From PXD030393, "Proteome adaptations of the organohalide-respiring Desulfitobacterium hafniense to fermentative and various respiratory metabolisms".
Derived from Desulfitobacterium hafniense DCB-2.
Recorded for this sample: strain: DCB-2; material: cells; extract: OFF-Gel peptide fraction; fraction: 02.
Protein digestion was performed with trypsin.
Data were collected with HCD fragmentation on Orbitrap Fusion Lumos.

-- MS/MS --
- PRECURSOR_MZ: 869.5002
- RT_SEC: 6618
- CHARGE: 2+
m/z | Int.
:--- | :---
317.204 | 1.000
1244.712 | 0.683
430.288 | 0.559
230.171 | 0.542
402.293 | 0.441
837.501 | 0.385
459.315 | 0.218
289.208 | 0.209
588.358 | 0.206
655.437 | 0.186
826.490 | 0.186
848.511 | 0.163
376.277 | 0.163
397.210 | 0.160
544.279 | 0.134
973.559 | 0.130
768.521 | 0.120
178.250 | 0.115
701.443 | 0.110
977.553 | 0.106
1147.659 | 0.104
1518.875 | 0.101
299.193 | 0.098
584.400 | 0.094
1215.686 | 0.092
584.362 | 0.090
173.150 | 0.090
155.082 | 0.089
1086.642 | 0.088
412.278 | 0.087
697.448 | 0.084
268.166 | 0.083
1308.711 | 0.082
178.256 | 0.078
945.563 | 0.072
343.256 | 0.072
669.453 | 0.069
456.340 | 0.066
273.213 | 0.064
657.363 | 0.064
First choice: [TMT6plex]-SIPGLEFIEM[Oxidation]K[TMT6plex] (99%)
Modifications: a TMT 6/10/11-plex tag on the N-terminus, oxidation on M10 and a TMT 6/10/11-plex tag on K11; Chemical formula: C74[13C]8H134N14[15N]2O22S; Calculated monoisotopic mass: 1736.9788 Da; Precursor error: +4.0 ppm; Backbone bonds with an ion: 9 of 10; Organism: Desulfitobacterium hafniense; Observed mass: 1736.986 Da; Peptide ends: one end was not made by the enzyme
Fragment ions: 317.204: b1, 1244.712: y9-CH4SO, 430.288: b2, 230.171: intact tag, 402.293: a2, 837.501: prec-CH4SO++, 459.315: y2-CH4SO, 289.208: a1, 588.358: y3-CH4SO, 826.490: b6, 848.511: y5-CH4SO, 376.277: y1, 397.210: PGLE internal, 544.279: PGLEF internal, 973.559: b7, 701.443: y4-CH4SO, 977.553: y6-CH4SO, 1147.659: y8-CH4SO, 1215.686: b9, 584.362: b4, 155.082: PG internal, 1086.642: b8, 412.278: b2-H2O, 697.448: b5, 268.166: IPG internal, 1308.711: y9, 945.563: a7, 669.453: a5, 657.363: PGLEFI internal